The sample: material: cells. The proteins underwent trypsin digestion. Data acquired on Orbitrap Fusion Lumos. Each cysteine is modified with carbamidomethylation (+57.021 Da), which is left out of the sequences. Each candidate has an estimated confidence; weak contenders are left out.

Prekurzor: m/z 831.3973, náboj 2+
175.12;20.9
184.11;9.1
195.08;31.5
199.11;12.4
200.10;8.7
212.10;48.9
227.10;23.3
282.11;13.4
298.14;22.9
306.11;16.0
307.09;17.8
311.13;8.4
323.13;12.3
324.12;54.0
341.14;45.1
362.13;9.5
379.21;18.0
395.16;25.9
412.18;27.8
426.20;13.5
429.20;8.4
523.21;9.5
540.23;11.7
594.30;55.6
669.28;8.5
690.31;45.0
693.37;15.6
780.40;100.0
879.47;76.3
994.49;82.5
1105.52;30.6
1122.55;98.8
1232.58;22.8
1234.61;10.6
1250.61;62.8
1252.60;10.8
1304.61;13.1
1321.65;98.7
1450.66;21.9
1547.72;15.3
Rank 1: NPEAQQDVSVSQGFR
Estimated probability: 0.99
Elemental formula: C69H108N22O26 | Precursor error: -0.3 ppm | Bond coverage: 11 of 14 | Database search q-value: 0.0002 | Measured neutral mass: 1660.780 Da | Order taken from the database: N1-P2, S11-Q12, G13-F14
Annotation: 175.12 = y1+ | 184.11 = a2+ | 195.08 = b2-NH3+ | 199.11 = PE-CO internal | 200.10 = AQ internal | 212.10 = b2+ | 227.10 = PE internal | 298.14 = PEA internal | 323.13 = b3-H2O+ | 324.12 = b3-NH3+ | 341.14 = b3+ | 379.21 = y3+ | 395.16 = b4-NH3+ | 412.18 = b4+ | 426.20 = PEAQ internal | 523.21 = b5-NH3+ | 594.30 = y5+ | 693.37 = y6+ | 780.40 = y7+ | 879.47 = y8+ | 994.49 = y9+ | 1105.52 = y10-NH3+ | 1122.55 = y10+ | 1250.61 = y11+ | 1304.61 = y12-NH3+ | 1321.65 = y12+